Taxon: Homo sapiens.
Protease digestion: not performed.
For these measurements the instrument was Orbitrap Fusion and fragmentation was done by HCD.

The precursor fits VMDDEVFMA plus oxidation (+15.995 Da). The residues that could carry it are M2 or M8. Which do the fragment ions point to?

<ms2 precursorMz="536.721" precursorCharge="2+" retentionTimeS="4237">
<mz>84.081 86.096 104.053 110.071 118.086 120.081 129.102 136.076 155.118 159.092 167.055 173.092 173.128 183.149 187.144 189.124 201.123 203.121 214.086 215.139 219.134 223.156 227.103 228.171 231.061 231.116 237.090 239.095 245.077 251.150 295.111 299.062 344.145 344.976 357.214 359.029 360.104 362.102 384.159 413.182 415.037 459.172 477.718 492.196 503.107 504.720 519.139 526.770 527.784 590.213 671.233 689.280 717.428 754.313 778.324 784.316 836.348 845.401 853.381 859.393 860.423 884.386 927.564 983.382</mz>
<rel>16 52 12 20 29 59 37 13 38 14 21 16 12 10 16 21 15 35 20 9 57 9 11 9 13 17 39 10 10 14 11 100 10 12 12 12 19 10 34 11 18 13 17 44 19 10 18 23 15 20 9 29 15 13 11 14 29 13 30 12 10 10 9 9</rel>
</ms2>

The modification is assigned to M8: VMDDEVFM(ox)A. M8, not M2, is consistent with y2 at 237.090, y3 at 384.159 and b6 at 689.280.

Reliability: 0.99
Fragment matches: [(104.053, "immonium M"), (120.081, "immonium F"), (173.092, "y2-CH4SO"), (203.121, "a2"), (231.116, "b2"), (237.090, "y2"), (344.145, "int. DEV"), (360.104, "int. DDE"), (362.102, "int. MDD"), (384.159, "y3"), (459.172, "int. DDEV"), (504.720, "p-CH4SO^2"), (590.213, "b5"), (689.280, "b6"), (778.324, "y7-CH4SO"), (836.348, "b7"), (983.382, "b8")]